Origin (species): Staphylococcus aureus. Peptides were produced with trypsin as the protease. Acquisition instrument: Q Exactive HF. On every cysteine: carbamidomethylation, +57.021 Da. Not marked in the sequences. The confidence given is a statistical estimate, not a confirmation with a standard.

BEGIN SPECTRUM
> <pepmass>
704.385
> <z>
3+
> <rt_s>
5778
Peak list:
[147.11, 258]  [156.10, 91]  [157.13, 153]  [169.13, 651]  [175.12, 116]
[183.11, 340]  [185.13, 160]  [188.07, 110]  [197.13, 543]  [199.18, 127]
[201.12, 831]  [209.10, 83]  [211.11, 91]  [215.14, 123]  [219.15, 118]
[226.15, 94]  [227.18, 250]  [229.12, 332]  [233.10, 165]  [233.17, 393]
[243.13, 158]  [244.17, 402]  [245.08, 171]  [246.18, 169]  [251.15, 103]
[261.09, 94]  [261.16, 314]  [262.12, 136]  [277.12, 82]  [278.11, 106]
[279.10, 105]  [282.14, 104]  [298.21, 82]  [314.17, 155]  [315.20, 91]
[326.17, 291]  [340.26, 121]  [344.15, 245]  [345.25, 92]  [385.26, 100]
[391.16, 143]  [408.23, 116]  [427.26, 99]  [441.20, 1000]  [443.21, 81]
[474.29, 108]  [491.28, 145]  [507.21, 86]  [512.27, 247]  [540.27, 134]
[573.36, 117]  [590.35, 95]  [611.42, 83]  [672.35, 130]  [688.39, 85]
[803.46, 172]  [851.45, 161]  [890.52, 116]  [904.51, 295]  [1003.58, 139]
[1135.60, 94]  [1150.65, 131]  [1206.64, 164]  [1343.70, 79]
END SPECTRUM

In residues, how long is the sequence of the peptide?
Length: 19 residues.

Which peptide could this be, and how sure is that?
1. EVALEILHANGIYDVEVVK | 0.99

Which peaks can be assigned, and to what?
147.11 [y1]; 201.12 [a2]; 211.11 [b2-H2O]; 229.12 [b2]; 246.18 [y2]; 282.14 [b3-H2O]; 314.17 [internal-ALE]; 344.15 [internal-DVE]; 345.25 [y3]; 427.26 [internal-ALEI]; 443.21 [internal-DVEV]; 474.29 [y4]; 507.21 [internal-YDVE]; 573.36 [y5]; 672.35 [y12++]; 688.39 [y6]; 851.45 [y7]; 1135.60 [y10]; 1206.64 [y11]; 1343.70 [y12]

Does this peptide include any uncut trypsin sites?
None present.

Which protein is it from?
Neutral zinc metallopeptidase family (SAMEA1029512_00635, A0AB72W7V6), residues 45 to 63 (other genes whose proteins hold it: 7).